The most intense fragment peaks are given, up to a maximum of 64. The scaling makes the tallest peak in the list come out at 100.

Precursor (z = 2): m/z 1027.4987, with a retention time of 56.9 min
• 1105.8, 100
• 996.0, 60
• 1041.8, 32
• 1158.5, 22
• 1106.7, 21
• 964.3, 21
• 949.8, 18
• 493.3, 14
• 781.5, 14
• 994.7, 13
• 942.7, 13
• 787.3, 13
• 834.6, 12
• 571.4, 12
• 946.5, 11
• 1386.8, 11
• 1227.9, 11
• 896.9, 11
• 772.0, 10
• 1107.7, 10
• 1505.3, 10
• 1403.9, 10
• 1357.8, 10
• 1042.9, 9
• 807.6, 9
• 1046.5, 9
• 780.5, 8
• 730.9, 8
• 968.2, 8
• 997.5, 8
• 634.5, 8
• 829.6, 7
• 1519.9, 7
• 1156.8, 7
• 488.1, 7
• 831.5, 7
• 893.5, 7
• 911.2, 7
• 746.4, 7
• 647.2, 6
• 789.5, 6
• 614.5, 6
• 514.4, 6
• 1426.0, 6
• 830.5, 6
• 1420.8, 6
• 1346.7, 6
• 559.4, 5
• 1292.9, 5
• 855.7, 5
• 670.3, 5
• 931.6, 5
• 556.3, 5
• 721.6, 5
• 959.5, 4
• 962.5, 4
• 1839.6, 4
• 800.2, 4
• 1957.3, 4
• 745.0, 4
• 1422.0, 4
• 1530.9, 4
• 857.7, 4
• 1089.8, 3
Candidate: GINYSVEADPDTTAKGM[+15.9949]LR [high, 90%]
Elemental formula: C86H140N24O32S | Calculated monoisotopic mass: 2052.9786 Da | Matched intensity: 33% | Protein: Large ribosomal subunit protein uL22 (rpl22, A0A558GB36) | Position in protein: 2-20 | Protein's organism: Haloferax volcanii | Precursor neutral mass: 2052.983 Da | Stretches of unproven order: G1-I2, N3-S5, E7-A8, T12-R19
Annotation: 634.5: b(6), 746.4: b(7)-NH3, 834.6: b(8), 893.5: y(8), 931.6: b(9)-H2O, 942.7: y(17)++, 949.8: b(9), 1046.5: b(10), 1105.8: y(10), 1106.7: y(10) iso1, 1346.7: b(13)-NH3, 1403.9: y(13)-NH3, 1420.8: y(13), 1422.0: y(13) iso1, 1519.9: y(14)

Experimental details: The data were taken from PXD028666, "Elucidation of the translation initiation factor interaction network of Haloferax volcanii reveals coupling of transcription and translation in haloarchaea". Sample source (organism): Haloferax volcanii. Recorded for this sample: material: cytoplasmic extract, nickel affinity eluate; extract: His6-tag co-affinity isolation, tryptic digest. Digestion: trypsin. Fragmentation: CID; instrument: LTQ Orbitrap Velos. MS2 resolution: low (0.5 m/z tolerance).